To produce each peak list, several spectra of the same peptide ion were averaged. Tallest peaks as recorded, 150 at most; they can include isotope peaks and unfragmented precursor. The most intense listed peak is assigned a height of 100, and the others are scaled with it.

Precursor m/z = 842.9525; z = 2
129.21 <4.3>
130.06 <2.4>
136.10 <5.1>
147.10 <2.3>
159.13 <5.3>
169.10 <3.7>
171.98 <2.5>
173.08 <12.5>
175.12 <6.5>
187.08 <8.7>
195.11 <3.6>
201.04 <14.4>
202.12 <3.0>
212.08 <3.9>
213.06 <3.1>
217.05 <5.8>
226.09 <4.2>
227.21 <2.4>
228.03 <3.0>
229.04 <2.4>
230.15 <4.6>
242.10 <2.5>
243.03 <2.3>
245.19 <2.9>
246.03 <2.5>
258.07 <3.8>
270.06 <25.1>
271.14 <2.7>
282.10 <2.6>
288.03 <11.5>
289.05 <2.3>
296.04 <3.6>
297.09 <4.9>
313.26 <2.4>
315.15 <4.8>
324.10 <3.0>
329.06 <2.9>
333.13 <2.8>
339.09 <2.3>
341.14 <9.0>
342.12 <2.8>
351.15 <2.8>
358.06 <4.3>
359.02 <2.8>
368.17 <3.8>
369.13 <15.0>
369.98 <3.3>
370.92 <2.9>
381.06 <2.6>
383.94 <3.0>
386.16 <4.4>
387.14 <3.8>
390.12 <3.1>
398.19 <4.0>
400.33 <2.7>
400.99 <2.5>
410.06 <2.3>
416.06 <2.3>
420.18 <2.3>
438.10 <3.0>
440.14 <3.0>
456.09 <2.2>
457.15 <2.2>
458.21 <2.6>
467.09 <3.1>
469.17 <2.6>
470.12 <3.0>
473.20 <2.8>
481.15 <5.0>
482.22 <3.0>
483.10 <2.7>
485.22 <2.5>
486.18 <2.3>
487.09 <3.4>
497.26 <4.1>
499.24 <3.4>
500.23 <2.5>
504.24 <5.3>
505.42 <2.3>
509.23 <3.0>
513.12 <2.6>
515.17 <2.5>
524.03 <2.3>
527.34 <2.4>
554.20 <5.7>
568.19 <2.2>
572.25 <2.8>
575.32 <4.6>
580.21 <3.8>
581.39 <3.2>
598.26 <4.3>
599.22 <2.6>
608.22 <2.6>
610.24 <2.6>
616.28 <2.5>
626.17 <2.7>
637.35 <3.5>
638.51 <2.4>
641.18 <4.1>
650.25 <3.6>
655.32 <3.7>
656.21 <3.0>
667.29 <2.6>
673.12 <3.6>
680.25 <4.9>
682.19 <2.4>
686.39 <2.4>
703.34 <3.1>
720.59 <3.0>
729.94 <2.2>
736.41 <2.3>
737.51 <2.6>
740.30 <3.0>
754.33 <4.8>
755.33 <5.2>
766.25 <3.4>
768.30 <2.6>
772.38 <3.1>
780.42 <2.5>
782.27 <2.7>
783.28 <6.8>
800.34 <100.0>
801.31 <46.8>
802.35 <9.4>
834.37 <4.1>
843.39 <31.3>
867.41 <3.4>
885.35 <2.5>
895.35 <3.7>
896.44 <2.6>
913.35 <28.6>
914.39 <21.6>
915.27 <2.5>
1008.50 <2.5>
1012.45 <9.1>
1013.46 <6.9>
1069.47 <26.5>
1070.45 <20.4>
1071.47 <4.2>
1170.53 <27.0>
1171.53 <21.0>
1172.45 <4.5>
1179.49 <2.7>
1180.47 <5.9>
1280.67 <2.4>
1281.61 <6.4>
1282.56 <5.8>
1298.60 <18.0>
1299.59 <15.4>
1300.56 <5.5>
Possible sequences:
- SLSVQTGVIPQANGSAR - almost certain
Chemical formula: C70H121N23O25
Intensity explained: 54%
Backbone bonds with an ion: 13 of 16
Stretches of unproven order: S1-L2, Q11-A12, S15-A16
Ions assigned:
m/z 173.08: a2
m/z 175.12: y1
m/z 201.04: b2
m/z 228.03: y2-H2O
m/z 270.06: b3-H2O
m/z 288.03: b3
m/z 333.13: y3
m/z 369.13: b4-H2O
m/z 369.98: b4-H2O isotope
m/z 390.12: y4
m/z 497.26: b5-H2O
m/z 504.24: y5
m/z 505.42: y5 isotope
m/z 515.17: b5
m/z 598.26: b6-H2O
m/z 616.28: b6
m/z 655.32: b7-H2O
m/z 703.34: y7
m/z 754.33: b8-H2O
m/z 755.33: b8-NH3
m/z 772.38: b8
m/z 782.27: y8-H2O
m/z 783.28: y8-NH3
m/z 800.34: y8
m/z 801.31: y8 isotope
m/z 867.41: b9-H2O
m/z 885.35: b9
m/z 895.35: y9-H2O
m/z 913.35: y9
m/z 1012.45: y10
m/z 1013.46: y10 isotope
m/z 1069.47: y11
m/z 1070.45: y11 isotope
m/z 1170.53: y12
m/z 1171.53: y12 isotope
m/z 1281.61: y13-NH3
m/z 1282.56: y13-NH3 isotope
m/z 1298.60: y13
m/z 1299.59: y13 isotope

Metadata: Sample species: Zea mays. Note that fragmentation was by HCD. Fragment masses are of low resolution, good to about 0.5 m/z.